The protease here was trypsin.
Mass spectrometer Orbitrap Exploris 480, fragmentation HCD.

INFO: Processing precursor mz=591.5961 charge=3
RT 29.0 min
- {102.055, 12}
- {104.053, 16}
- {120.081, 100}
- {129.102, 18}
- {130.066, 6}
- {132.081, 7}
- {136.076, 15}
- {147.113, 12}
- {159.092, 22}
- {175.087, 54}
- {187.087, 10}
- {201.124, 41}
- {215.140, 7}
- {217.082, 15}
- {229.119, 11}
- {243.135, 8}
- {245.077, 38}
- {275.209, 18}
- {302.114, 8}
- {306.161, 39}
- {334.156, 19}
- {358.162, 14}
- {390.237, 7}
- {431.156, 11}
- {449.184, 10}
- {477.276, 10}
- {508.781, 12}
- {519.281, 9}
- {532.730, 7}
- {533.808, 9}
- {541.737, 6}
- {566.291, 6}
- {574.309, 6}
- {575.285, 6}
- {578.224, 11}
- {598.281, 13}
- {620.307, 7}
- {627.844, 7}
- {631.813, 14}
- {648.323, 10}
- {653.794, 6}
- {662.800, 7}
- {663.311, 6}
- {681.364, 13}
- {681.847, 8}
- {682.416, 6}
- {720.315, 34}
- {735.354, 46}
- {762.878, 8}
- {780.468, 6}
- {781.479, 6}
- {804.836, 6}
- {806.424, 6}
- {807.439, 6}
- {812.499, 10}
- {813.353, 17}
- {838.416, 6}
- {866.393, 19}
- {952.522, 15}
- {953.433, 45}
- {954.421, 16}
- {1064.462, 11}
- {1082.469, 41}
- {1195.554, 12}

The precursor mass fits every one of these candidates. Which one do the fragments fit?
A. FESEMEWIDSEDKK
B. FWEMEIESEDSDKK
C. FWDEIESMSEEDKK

Selected: C, FWDEIESMSEEDKK.

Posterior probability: 99%
Fragment ions: 147.113 y1, 275.209 y2, 390.237 y3, 519.281 y4, 648.323 y5, 735.354 y6, 866.393 y7, 953.433 y8, 1082.469 y9, 541.737 y9 2+, 1195.554 y10, 598.281 y10 2+, 662.800 y11 2+, 720.315 y12 2+, 813.353 y13 2+, 334.156 b2, 449.184 b3, 578.224 b4, 129.102 y1-H2O, 1064.462 y9-H2O, 532.730 y9-H2O 2+, 653.794 y11-H2O 2+, 804.836 b13-H2O 2+, 306.161 a2, 215.140 internal-EI-CO, 217.082 internal-ES, 243.135 internal-EI, 245.077 internal-DE, 302.114 internal-WD, 358.162 internal-DEI, 431.156 internal-WDE, 102.055 Imm-E, 104.053 Imm-M, 120.081 Imm-F, 159.092 Imm-W